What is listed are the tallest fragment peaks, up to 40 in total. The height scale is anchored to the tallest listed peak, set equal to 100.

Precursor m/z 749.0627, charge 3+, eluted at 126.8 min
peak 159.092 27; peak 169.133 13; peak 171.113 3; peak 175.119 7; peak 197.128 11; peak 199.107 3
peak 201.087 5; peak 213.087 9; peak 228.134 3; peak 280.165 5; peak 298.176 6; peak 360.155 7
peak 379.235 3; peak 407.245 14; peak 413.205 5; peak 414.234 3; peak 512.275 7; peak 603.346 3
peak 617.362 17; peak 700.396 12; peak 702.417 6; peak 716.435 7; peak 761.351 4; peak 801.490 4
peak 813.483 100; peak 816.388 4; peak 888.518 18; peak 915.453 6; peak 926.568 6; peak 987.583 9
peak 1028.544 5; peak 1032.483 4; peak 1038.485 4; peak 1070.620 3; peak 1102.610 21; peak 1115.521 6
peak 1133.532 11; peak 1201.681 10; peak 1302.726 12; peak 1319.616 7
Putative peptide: ASTEGISKEETWIPVSILER (prob. 90%)
Mods: none
Elemental formula: C99H161N25O34
Monoisotopic mass: 2244.1638 Da
Intensity explained: 51%
Cleavages seen: 7 of 19
Matched peaks:
peak 159.092 27 = W immonium; peak 169.133 13 = none; peak 171.113 3 = GI internal; peak 175.119 7 = y1+; peak 197.128 11 = none; peak 199.107 3 = none
peak 201.087 5 = none; peak 213.087 9 = none; peak 228.134 3 = none; peak 280.165 5 = none; peak 298.176 6 = none; peak 360.155 7 = none
peak 379.235 3 = none; peak 407.245 14 = y7++; peak 413.205 5 = none; peak 414.234 3 = none; peak 512.275 7 = none; peak 603.346 3 = none
peak 617.362 17 = y5+; peak 700.396 12 = none; peak 702.417 6 = none; peak 716.435 7 = y6+; peak 761.351 4 = none; peak 801.490 4 = none
peak 813.483 100 = y7+; peak 816.388 4 = none; peak 888.518 18 = none; peak 915.453 6 = none; peak 926.568 6 = y8+; peak 987.583 9 = none
peak 1028.544 5 = none; peak 1032.483 4 = b10+; peak 1038.485 4 = none; peak 1070.620 3 = none; peak 1102.610 21 = none; peak 1115.521 6 = b11-H2O+
peak 1133.532 11 = b11+; peak 1201.681 10 = none; peak 1302.726 12 = none; peak 1319.616 7 = b12+
Likely co-fragmented peptide: VPTVDVSVVDLTVR/2 at m/z 749.93, with b2+ at 197.128, b3+ at 298.176, b5+ at 512.275, y5+ at 603.346, y6+ at 702.417, y8+ at 888.518, y9+ at 987.583, y10+ at 1102.610, y11+ at 1201.681, y12+ at 1302.726

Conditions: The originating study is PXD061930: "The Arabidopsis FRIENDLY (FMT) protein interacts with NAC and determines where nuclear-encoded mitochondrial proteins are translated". Biological source: Arabidopsis thaliana. The proteins underwent trypsin digestion. Spectrometer: Q Exactive Plus.